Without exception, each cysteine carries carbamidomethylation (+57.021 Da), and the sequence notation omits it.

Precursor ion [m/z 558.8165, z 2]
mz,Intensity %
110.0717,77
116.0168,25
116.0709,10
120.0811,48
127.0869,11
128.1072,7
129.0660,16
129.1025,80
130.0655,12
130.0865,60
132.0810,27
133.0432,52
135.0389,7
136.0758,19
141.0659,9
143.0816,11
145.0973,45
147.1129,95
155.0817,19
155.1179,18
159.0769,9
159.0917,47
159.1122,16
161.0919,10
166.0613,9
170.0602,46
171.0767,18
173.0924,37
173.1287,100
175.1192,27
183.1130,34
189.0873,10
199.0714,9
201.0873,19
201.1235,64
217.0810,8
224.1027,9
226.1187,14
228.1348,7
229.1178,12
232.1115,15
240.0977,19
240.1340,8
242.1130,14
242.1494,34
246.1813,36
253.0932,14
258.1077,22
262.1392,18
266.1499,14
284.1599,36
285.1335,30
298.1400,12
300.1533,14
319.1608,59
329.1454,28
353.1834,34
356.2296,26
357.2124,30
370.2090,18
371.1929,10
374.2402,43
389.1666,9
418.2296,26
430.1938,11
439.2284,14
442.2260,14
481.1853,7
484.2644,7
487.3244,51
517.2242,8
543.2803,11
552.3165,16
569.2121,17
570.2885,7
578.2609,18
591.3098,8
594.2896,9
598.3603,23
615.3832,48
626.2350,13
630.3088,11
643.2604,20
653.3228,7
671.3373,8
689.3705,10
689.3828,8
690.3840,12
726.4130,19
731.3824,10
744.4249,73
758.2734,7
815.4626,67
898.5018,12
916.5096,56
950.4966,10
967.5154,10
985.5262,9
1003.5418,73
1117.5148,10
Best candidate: ISTAEQLQVK, 0.99
Chemical formula: C48H85N13O17 | Calculated mass: 1115.6186 Da | Precursor mass error: -0.2 ppm | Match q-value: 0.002 | Residues whose order the peaks leave open: none
Explained peaks: {"147.1129": "y1 +K", "246.1813": "y2 +V", "374.2402": "y3 +Q", "487.3244": "y4 +L", "615.3832": "y5 +Q", "744.4249": "y6 +E", "815.4626": "y7 +A", "916.5096": "y8 +T", "1003.5418": "y9 +S", "201.1235": "b2 +IS", "630.3088": "b6", "129.1025": "y1-18", "130.0865": "y1-17", "356.2296": "y3-18", "357.2124": "y3-17", "598.3603": "y5-17", "726.4130": "y6-18", "898.5018": "y8-18", "985.5262": "y9-18", "183.1130": "b2-18", "284.1599": "b3-18", "173.1287": "a2", "329.1454": "internal AEQ", "353.1834": "internal EQL-18", "370.2090": "internal QLQ", "371.1929": "internal EQL", "389.1666": "internal STAE", "430.1938": "internal TAEQ"}

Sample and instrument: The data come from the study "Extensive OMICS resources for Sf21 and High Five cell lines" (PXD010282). Species listed for the study: Spodoptera frugiperda and Trichoplusia ni. Conditions of this sample: strain: Sf21; material: cells; extract: tryptic peptides, high pH reversed-phase prefractionated; method: MaxQuant Andromeda peak list, HCD FTMS. Protein digestion was performed with trypsin. Where isotope peaks gave a fragment's charge, it was converted to its singly charged m/z.